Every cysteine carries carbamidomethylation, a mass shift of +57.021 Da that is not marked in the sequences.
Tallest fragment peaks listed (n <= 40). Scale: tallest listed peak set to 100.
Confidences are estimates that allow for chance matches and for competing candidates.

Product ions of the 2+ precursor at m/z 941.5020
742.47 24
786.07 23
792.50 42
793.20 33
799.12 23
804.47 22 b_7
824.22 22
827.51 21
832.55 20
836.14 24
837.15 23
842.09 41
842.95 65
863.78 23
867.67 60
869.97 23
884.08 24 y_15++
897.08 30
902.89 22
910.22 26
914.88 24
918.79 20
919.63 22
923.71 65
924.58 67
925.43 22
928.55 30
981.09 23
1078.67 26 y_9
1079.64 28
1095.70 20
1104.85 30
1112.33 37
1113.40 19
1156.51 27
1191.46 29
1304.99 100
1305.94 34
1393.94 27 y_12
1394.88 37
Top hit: DPYITTLNLQQAYTLK (0.90)
Mass error: +0.6 ppm; Explained intensity: 8%; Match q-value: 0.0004

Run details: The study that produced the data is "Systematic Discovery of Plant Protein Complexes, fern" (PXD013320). Species: Ceratopteris richardii. Sample details: run type: fraction series; material: frond extract; extract: native extract, size exclusion chromatography. Digestion was done with trypsin. MS used: Orbitrap Fusion. Expect fragment mass errors of up to 0.5 m/z.